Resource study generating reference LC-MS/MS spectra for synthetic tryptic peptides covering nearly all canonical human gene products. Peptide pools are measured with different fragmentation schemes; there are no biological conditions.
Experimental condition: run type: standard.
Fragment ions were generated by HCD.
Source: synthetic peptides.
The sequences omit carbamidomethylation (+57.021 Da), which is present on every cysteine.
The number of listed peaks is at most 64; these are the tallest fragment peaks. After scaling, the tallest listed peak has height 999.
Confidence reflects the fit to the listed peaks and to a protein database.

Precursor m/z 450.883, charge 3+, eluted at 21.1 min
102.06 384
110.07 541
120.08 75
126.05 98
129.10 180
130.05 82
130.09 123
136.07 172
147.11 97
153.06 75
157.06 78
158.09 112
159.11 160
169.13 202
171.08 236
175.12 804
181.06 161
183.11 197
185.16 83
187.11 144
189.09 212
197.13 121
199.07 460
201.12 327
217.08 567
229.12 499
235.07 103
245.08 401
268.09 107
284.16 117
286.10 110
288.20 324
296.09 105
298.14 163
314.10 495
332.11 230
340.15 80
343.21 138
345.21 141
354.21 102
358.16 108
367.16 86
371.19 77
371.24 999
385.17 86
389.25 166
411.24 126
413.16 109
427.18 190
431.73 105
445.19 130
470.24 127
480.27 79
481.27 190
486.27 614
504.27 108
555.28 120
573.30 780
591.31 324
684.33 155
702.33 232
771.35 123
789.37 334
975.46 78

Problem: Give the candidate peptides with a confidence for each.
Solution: {"LDESVSESDTIR": "99%"}

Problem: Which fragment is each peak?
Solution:
175.12	y1 +R
288.20	y2 +I
389.25	y3 +T
504.27	y4 +D
591.31	y5 +S
229.12	b2 +LD
358.16	b3 +E
445.19	b4 +S
158.09	y1-NH3
371.24	y3-H2O
486.27	y4-H2O
573.30	y5-H2O
702.33	y6-H2O
789.37	y7-H2O
975.46	y9-H2O
340.15	b3-H2O
427.18	b4-H2O
201.12	a2
159.11	int. SV-CO
187.11	int. SV
189.09	int. ES-CO
199.07	int. ES-H2O
217.08	int. ES
245.08	int. DE
314.10	int. DES-H2O
332.11	int. DES
102.06	imm(E)

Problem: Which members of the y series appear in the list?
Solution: y1, y2, y3, y4 and y5.

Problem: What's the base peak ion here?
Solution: What appears at m/z 371.24 is y3-H2O, namely the last 3 residues (TIR), charge 1+ after loss of water.

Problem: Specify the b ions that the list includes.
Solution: b2, b3 and b4.